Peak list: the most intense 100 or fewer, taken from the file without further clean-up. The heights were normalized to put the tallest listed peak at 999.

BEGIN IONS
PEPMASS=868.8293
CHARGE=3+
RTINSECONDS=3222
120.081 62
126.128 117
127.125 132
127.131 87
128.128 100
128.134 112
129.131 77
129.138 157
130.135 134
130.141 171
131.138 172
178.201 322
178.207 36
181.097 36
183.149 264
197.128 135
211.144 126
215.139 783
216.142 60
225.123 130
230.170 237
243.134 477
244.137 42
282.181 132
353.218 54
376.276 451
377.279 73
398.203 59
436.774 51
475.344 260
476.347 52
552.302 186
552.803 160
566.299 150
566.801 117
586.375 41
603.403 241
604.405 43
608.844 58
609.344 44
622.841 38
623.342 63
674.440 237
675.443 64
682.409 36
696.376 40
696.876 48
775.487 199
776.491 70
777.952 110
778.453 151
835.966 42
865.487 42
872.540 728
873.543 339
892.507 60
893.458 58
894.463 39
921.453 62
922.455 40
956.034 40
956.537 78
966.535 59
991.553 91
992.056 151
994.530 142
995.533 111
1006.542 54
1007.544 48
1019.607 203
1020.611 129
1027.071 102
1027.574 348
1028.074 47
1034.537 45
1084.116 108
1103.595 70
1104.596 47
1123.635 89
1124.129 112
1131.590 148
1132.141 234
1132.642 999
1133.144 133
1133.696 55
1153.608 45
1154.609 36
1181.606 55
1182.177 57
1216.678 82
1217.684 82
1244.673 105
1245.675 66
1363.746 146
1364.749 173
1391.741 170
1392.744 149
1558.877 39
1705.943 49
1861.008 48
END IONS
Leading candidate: ELVPIAAQLDREHLFPTAQVK[+229.1629]
Reliability: 99%
Mods: a TMT 6/10/11-plex tag on K21 | Molecular formula: C116[13C]4H195N30[15N]O33 | Theoretical neutral mass: 2603.4638 Da | Mass error: +0.9 ppm | Intensity explained: 60% | Bonds covered: 13 of 20 | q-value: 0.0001 | Species: Mus musculus | Stretches of unproven order: E1-L2, P4-I5, Q8-D10, R11-L14
Assigned peaks:
120.081,immonium F
126.128,reporter ion
127.125,reporter ion
127.131,reporter ion
128.128,reporter ion
128.134,reporter ion
129.131,reporter ion
129.138,reporter ion
130.135,reporter ion
130.141,reporter ion
131.138,reporter ion
183.149,internal-PI-CO
197.128,internal-VP
211.144,internal-PI
215.139,a2
216.142,a2 13C
225.123,b2-H2O
230.170,cleaved tag
243.134,b2
244.137,b2 13C
282.181,internal-PIA
353.218,internal-PIAA
376.276,y1
377.279,y1 13C
398.203,internal-PTAQ
436.774,y6++
475.344,y2
476.347,y2 13C
586.375,y3-NH3
603.403,y3
604.405,y3 13C
674.440,y4
675.443,y4 13C
775.487,y5
776.491,y5 13C
777.952,y11++
778.453,y11++ 13C
872.540,y6
873.543,y6 13C
956.034,y14++
956.537,y14++ 13C
991.553,y15++
992.056,y15++ 13C
1019.607,y7
1020.611,y7 13C
1027.071,y16++
1123.635,y18-NH3++
1124.129,y18-NH3++ 13C
1132.141,y18++

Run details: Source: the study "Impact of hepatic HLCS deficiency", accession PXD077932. Sample origin: Mus musculus. Conditions of this sample: run type: fraction series; material: liver; genotype: Hlcs floxed; time: 24 h fasted; tmt mix: eGFP-injected control and iCre-injected Hlcs liver knockout; fraction: 2. The enzyme used for digestion was trypsin. The peptide ions were fragmented by HCD; the mass spectrometer was Orbitrap Fusion Lumos.